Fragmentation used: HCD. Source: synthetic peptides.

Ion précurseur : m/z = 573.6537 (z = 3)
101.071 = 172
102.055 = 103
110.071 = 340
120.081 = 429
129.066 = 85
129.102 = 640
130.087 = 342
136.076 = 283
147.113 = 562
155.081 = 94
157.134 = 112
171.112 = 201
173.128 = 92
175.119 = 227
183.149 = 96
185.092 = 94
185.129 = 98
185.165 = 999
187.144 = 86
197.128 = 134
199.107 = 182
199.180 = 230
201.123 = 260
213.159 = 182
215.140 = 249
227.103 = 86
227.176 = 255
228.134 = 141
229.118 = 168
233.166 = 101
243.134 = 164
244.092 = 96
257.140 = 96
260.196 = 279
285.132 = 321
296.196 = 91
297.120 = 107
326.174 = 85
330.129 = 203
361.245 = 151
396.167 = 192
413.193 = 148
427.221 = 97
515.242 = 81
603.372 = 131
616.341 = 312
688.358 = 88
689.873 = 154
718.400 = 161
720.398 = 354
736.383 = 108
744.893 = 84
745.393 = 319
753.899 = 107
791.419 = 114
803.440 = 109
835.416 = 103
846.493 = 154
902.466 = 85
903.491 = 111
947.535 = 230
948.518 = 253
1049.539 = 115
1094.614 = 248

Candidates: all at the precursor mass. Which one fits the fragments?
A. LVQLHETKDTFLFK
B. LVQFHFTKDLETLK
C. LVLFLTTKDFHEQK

The answer is B. Number of matched b and y ions: 6 for A, 13 for B and 4 for C.

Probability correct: 99%
What each peak is:
101.07: immonium Q
102.06: immonium E
110.07: immonium H
120.08: immonium F
129.10: y1-H2O
130.09: y1-NH3
147.11: y1
185.17: a2
187.14: internal TL-CO
197.13: internal TL-H2O
201.12: internal DL-CO
213.16: b2
215.14: internal TL
228.13: internal VQ
229.12: internal DL
243.13: internal LE
260.20: y2
361.25: y3
413.19: internal QFH
603.37: y5
616.34: y10^2
689.87: y11^2
718.40: y6
744.89: y12-H2O^2
745.39: y12-NH3^2
753.90: y12^2
803.44: y13^2
846.49: y7
947.54: y8
1094.61: y9